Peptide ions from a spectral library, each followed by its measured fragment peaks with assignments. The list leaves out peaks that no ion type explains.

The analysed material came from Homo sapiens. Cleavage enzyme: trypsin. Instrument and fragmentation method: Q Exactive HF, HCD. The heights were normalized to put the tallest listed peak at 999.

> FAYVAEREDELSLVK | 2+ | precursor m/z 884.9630
120.0811	348	imm F
129.1023	999	y1-H2O
130.0864	317	y1-NH3
136.0757	291	imm Y
147.1128	701	y1
191.1179	105	a2
219.1128	136	b2
246.1809	518	y2
359.2660	110	y3
382.1745	263	b3
446.2973	182	y4
463.2172	173	YVAE internal
559.3815	95	y5
605.7711	197	b10++
662.3187	112	b11++
688.4248	143	y6
696.8288	237	b12-H2O++
705.8290	136	b12++
775.9059	91	y13++
802.4133	114	y14-H2O++
875.9642	239	precursor-H2O++
1081.4976	201	b9
1199.6151	107	y10-H2O
1210.5426	266	b10
1217.6227	183	y10
1323.6333	173	b11
1392.6445	269	b12-H2O
1410.6589	339	b12
1495.7374	145	a13
1523.7446	496	b13
1594.8009	123	a14
1622.8057	364	b14
Certainty: confident, 99%

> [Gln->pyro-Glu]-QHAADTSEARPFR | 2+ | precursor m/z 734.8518
175.1190	399	y1
249.0978	318	b2
320.1344	345	b3
388.2085	232	y6++
391.1699	145	b4
419.2385	283	y3
482.2540	999	y8++
506.1970	407	b5
539.7647	77	y9++
610.8097	176	y11++
646.3808	237	y5
726.3460	466	precursor-NH3++
946.4756	105	y8-NH3
963.5023	155	y8
1050.4664	146	b10
1294.5798	94	b12
Certainty: confident, 99%

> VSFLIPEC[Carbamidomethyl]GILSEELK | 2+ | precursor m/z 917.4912
120.0810	416	imm F
129.1024	175	y1-H2O
147.1127	109	y1
316.1654	357	b3-H2O
334.1777	385	b3
348.1922	226	SFL internal
419.2666	204	a4
429.2475	60	b4-H2O
443.2505	334	ILSE internal
447.2593	358	b4
461.2752	156	SFLI internal
532.3499	55	a5
557.2405	58	PEC[Carbamidomethyl]GI internal
560.3411	57	b5
605.3120	63	y5
637.8193	92	y11++
670.3207	49	PEC[Carbamidomethyl]GIL internal
718.4019	104	y6
768.4384	84	b7-H2O
888.4905	72	y8
1048.5308	63	y9
1116.5963	49	b10
1274.6300	999	y11
1316.6852	76	b12
1387.7142	93	y12
1445.7510	174	b13
1500.7889	57	y13
Certainty: confident, 99%